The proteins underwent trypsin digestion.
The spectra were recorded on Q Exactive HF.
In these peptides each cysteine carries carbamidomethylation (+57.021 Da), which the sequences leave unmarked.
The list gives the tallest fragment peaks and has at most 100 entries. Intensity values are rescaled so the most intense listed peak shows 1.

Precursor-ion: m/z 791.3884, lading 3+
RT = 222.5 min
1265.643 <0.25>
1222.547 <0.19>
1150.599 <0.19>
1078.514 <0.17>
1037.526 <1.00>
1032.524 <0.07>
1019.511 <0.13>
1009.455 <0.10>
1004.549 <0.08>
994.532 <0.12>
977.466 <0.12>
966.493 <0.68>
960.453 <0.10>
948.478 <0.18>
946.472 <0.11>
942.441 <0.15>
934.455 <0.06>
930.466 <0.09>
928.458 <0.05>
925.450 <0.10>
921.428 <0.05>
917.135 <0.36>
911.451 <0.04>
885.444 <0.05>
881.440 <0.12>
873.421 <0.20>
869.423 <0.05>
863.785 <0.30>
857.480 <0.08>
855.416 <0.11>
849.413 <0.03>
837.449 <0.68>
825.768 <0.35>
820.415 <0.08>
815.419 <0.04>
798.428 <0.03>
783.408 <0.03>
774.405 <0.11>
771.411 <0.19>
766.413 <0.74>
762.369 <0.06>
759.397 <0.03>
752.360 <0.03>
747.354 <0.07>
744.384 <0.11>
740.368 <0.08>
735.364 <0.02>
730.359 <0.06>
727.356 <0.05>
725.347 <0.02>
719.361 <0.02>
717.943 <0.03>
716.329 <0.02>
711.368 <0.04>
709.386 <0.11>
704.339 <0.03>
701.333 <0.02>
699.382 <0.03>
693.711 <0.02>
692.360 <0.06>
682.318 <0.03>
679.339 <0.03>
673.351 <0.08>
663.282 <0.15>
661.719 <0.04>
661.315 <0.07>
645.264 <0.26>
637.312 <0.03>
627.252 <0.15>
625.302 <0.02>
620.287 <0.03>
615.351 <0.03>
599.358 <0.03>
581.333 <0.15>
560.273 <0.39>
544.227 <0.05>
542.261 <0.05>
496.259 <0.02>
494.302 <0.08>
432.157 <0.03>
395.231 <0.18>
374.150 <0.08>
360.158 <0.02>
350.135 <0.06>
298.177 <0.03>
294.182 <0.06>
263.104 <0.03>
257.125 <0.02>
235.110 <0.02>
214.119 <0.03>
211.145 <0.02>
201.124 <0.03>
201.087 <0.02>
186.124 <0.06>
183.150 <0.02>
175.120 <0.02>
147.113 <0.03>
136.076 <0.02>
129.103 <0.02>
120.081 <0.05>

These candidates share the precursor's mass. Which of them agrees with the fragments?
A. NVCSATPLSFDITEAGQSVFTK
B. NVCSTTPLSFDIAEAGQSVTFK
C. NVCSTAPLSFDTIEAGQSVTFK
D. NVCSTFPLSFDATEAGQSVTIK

Candidate B. Number of matched b and y ions: 10 for A, 18 for B, 11 for C and 4 for D.

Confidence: 0.99
Labelled peaks: 147.113 y1 | 294.182 y2 | 395.231 y3 | 494.302 y4 | 581.333 y5 | 709.386 y6 | 766.413 y7 | 837.449 y8 | 966.493 y9 | 1037.526 y10 | 1150.599 y11 | 1265.643 y12 | 214.119 b2 | 374.150 b3 | 663.282 b6 | 873.421 b8 | 960.453 b9 | 1222.547 b11 | 129.103 y1-H2O | 692.360 y6-NH3 | 820.415 y8-NH3 | 948.478 y9-H2O | 1019.511 y10-H2O | 544.227 b5-H2O | 645.264 b6-H2O | 855.416 b8-H2O | 942.441 b9-H2O | 186.124 a2 | 183.150 int PL-CO | 201.087 int AE | 201.124 int LS | 211.145 int PL | 235.110 int SF | 257.125 int AGQ | 263.104 int FD | 298.177 int PLS | 350.135 int SFD | 560.273 int PLSFD | 120.081 immonium F